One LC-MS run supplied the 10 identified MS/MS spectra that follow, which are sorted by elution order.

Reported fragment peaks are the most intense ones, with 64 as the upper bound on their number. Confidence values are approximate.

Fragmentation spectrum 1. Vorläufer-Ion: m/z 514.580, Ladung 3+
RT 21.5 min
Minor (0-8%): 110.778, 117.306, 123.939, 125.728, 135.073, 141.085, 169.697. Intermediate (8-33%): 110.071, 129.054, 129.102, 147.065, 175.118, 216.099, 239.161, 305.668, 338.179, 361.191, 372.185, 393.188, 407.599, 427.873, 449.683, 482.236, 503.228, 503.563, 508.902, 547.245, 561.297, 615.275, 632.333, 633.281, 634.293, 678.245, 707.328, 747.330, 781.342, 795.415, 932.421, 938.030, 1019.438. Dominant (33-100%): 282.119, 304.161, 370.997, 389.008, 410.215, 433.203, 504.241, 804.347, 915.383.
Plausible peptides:
1. KGSHISQGNEAEER: 99%
Elemental formula: C61H100N22O25 | Matched intensity: 65%
Interpreted peaks: 110.071 (Imm-H), 175.118 (y1), 216.099 (int. SQ), 282.119 (int. GSH), 304.161 (y2), 305.668 (b6^2), 338.179 (int. SHI), 361.191 (b7-NH3^2), 393.188 (b4-NH3), 410.215 (b4), 433.203 (y3), 504.241 (y4), 508.902 (prec-NH3^3), 615.275 (y5-H2O), 633.281 (y5), 707.328 (y13^2), 747.330 (y6), 795.415 (b8), 804.347 (y7), 915.383 (y8-NH3), 932.421 (y8), 1019.438 (y9)

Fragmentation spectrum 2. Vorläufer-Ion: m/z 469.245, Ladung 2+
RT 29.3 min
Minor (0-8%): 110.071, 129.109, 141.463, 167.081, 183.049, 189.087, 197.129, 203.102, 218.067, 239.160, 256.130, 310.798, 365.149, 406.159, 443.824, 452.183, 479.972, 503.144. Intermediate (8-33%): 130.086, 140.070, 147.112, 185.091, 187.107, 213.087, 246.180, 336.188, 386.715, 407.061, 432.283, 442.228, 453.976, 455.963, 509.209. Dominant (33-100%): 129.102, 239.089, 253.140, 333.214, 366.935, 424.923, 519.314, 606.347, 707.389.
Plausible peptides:
1. ETTSSVSVK: 99%
Elemental formula: C38H68N10O17 | Matched intensity: 41%
Interpreted peaks: 129.102 (y1-H2O), 130.086 (y1-NH3), 147.112 (y1), 203.102 (a2), 213.087 (b2-H2O), 246.180 (y2), 333.214 (y3), 432.283 (y4), 519.314 (y5), 606.347 (y6), 707.389 (y7)

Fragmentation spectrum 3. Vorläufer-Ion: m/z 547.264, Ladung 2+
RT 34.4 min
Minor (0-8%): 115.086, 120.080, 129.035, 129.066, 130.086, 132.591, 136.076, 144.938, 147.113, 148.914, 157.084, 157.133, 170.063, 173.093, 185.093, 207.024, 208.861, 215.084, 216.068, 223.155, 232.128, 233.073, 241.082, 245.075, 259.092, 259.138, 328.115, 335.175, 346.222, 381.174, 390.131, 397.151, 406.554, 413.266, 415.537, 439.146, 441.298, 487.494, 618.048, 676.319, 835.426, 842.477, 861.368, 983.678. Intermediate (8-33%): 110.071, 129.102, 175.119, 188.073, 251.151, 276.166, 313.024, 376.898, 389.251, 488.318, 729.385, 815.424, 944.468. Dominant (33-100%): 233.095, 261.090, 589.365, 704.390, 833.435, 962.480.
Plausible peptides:
1. MEEDTVLTR: 99%
Elemental formula: C44H76N12O18S | Matched intensity: 68%
Interpreted peaks: 175.119 (y1), 233.095 (a2), 241.082 (int. EE-H2O), 245.075 (int. ED), 259.092 (int. EE), 259.138 (y2-NH3), 261.090 (b2), 276.166 (y2), 389.251 (y3), 390.131 (b3), 488.318 (y4), 589.365 (y5), 704.390 (y6), 815.424 (y7-H2O), 833.435 (y7), 944.468 (y8-H2O), 962.480 (y8)

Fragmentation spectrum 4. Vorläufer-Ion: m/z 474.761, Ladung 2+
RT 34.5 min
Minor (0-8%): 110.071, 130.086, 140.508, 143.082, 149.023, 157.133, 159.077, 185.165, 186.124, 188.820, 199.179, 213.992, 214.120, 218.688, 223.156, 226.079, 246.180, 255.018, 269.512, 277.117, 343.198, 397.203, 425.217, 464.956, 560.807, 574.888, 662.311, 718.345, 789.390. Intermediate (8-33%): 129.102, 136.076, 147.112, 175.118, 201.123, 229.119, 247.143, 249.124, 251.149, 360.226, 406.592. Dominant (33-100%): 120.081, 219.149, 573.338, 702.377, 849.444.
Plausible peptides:
1. VFENVNVK: 99%
Elemental formula: C43H69N11O13 | Matched intensity: 73%
Interpreted peaks: 120.081 (Imm-F), 129.102 (y1-H2O), 130.086 (y1-NH3), 147.112 (y1), 186.124 (int. NV-CO), 214.120 (int. NV), 219.149 (a2), 246.180 (y2), 247.143 (b2), 249.124 (int. FE-CO), 277.117 (int. FE), 343.198 (y3-NH3), 360.226 (y3), 573.338 (y5), 702.377 (y6), 849.444 (y7)

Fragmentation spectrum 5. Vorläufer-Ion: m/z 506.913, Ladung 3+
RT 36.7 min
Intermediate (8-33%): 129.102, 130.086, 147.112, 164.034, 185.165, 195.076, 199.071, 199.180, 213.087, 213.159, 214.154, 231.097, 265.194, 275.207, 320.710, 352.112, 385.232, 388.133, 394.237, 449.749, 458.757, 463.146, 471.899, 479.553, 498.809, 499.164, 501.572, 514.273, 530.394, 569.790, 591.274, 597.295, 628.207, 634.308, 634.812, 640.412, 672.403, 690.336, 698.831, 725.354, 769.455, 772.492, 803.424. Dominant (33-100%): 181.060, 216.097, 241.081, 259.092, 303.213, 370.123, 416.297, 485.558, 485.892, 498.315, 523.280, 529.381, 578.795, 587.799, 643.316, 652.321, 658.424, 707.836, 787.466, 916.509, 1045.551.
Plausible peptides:
1. SQEEEEEELLRK: 99%
Elemental formula: C62H103N17O27 | Matched intensity: 69%
Interpreted peaks: 129.102 (y1-H2O), 130.086 (y1-NH3), 147.112 (y1), 199.071 (b2-NH3), 216.097 (b2), 231.097 (int. EE-CO), 241.081 (int. EE-H2O), 259.092 (int. EE), 265.194 (y4^2), 303.213 (y2), 320.710 (y5-H2O^2), 370.123 (int. EEE-H2O), 385.232 (y6-H2O^2), 388.133 (int. EEE), 394.237 (y6^2), 416.297 (y3), 449.749 (y7-H2O^2), 458.757 (y7^2), 514.273 (y8-H2O^2), 523.280 (y8^2), 529.381 (y4), 578.795 (y9-H2O^2), 587.799 (y9^2), 640.412 (y5-H2O), 643.316 (y10-H2O^2), 652.321 (y10^2), 658.424 (y5), 707.836 (y11-NH3^2), 769.455 (y6-H2O), 787.466 (y6), 916.509 (y7), 1045.551 (y8)

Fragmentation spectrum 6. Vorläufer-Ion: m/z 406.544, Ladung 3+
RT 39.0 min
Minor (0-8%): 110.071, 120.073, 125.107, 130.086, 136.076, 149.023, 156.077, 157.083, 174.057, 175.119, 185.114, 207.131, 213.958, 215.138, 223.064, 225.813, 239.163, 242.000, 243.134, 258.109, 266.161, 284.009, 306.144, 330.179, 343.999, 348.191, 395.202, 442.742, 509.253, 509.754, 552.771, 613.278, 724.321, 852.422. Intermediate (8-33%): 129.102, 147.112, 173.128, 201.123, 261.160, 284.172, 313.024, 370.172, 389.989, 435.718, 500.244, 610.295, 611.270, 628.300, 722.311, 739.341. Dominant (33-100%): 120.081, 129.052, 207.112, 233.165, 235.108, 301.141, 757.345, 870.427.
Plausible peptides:
1. LSFLEQSEHK: 99%
Elemental formula: C54H84N14O18 | Matched intensity: 74%
Interpreted peaks: 110.071 (Imm-H), 120.081 (Imm-F), 129.102 (y1-H2O), 130.086 (y1-NH3), 147.112 (y1), 173.128 (a2), 201.123 (b2), 207.112 (y3^2), 215.138 (int. LE-CO), 233.165 (int. FL-CO), 235.108 (int. SF), 243.134 (int. LE), 258.109 (int. EQ), 261.160 (int. FL), 266.161 (y2-H2O), 284.172 (y2), 306.144 (y5-NH3^2), 330.179 (b3-H2O), 348.191 (b3), 370.172 (y6-H2O^2), 395.202 (y3-H2O), 435.718 (y7^2), 500.244 (y4), 509.253 (y8^2), 509.754 (y8^2 13C), 552.771 (y9^2), 610.295 (y5-H2O), 628.300 (y5), 739.341 (y6-H2O), 757.345 (y6), 852.422 (y7-H2O), 870.427 (y7)

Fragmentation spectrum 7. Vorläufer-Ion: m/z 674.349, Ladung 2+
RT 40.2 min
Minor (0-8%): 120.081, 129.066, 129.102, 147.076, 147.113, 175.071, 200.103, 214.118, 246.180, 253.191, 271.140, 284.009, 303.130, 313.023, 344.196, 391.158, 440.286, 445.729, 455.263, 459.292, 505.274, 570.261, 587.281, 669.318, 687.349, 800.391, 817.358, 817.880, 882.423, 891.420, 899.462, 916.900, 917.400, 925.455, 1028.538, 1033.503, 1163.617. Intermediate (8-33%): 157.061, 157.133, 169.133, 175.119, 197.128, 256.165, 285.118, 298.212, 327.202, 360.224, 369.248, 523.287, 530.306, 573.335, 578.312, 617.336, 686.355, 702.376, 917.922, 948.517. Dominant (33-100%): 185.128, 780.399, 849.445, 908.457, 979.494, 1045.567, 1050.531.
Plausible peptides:
1. SSQPVFENVNVK: 99%
Elemental formula: C59H94N16O20 | Matched intensity: 39%
Interpreted peaks: 120.081 (Imm-F), 129.102 (y1-H2O), 147.076 (a2), 147.113 (y1), 157.061 (b2-H2O), 175.071 (b2), 246.180 (y2), 285.118 (b3-H2O), 303.130 (b3), 344.196 (int. PVF), 360.224 (y3), 391.158 (int. FEN), 459.292 (y4), 523.287 (y9^2), 573.335 (y5), 578.312 (y10-H2O^2), 587.281 (int. PVFEN), 686.355 (int. PVFENV), 702.376 (y6), 849.445 (y7), 948.517 (y8), 1028.538 (y9-NH3), 1045.567 (y9)

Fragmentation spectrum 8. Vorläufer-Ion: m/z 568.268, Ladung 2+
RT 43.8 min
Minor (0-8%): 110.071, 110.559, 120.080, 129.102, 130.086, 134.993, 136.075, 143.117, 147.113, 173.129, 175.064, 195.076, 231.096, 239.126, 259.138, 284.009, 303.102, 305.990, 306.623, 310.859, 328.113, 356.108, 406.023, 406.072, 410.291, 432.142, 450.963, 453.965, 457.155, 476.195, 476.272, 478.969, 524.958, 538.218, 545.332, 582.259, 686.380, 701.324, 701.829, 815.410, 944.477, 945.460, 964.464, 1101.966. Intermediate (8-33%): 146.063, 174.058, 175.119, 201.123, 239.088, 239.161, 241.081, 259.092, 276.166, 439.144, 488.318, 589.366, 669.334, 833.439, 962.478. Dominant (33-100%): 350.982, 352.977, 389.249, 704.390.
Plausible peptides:
1. [Acetyl]-MEEDTVLTR: 99%
Elemental formula: C46H78N12O19S | Matched intensity: 52%
Interpreted peaks: 146.063 (a1), 173.129 (int. TV-CO), 174.058 (b1), 175.064 (b1 13C), 175.119 (y1), 201.123 (int. TV), 231.096 (int. EE-CO), 241.081 (int. EE-H2O), 259.092 (int. EE), 259.138 (y2-NH3), 276.166 (y2), 303.102 (b2), 389.249 (y3), 432.142 (b3), 488.318 (y4), 589.366 (y5), 686.380 (y6-H2O), 704.390 (y6), 833.439 (y7), 962.478 (y8)

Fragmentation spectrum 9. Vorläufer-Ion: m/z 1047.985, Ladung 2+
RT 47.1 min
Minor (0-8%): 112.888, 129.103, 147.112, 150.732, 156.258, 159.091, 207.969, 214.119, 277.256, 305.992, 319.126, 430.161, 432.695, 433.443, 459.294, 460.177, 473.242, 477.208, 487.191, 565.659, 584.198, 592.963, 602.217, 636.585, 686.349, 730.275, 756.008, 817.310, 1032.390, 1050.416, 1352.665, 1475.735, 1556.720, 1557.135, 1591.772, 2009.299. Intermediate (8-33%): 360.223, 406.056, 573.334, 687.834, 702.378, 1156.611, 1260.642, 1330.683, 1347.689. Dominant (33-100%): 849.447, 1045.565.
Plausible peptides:
1. SSGSWDQSSQPVFENVNVK: 99%
Elemental formula: C90H135N25O33 | Matched intensity: 72%
Interpreted peaks: 129.103 (y1-H2O), 147.112 (y1), 159.091 (Imm-W), 214.119 (int. NV), 319.126 (b4), 360.223 (y3), 459.294 (y4), 473.242 (int. PVFE), 487.191 (b5-H2O), 573.334 (y5), 602.217 (b6-H2O), 686.349 (int. PVFENV), 702.378 (y6), 730.275 (b7-H2O), 817.310 (b8-H2O), 849.447 (y7), 1032.390 (b10-H2O), 1045.565 (y9), 1050.416 (b10), 1156.611 (y10-NH3), 1260.642 (y11), 1347.689 (y12), 1475.735 (y13)

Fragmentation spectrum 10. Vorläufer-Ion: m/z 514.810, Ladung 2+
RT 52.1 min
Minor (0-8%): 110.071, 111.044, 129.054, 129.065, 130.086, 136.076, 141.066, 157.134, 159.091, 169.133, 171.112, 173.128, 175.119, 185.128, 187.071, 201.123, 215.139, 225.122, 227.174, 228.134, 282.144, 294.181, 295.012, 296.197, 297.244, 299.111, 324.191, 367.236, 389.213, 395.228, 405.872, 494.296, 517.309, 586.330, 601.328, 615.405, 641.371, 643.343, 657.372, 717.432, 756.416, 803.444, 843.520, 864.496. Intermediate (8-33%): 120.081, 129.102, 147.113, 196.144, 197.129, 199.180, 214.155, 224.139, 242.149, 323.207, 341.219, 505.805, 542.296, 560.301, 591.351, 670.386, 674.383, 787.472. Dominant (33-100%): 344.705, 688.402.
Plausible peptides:
1. QLVPPSLFK: 99%
Elemental formula: C50H81N11O12 | Matched intensity: 79%
Interpreted peaks: 120.081 (Imm-F), 129.102 (y1-H2O), 130.086 (y1-NH3), 147.113 (y1), 169.133 (int. VP-CO), 173.128 (int. SL-CO), 197.129 (int. VP), 201.123 (int. SL), 214.155 (a2), 224.139 (b2-H2O), 225.122 (b2-NH3), 242.149 (b2), 282.144 (int. PPS), 294.181 (y2), 323.207 (b3-H2O), 324.191 (b3-NH3), 341.219 (b3), 344.705 (y6^2), 395.228 (int. PPSL), 494.296 (y4), 505.805 (prec-H2O^2), 517.309 (b5-H2O), 542.296 (int. PPSLF), 591.351 (y5), 670.386 (y6-H2O), 688.402 (y6), 717.432 (b7-H2O), 787.472 (y7), 864.496 (b8-H2O)

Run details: Material from Homo sapiens was analysed. Note that fragmentation was by HCD.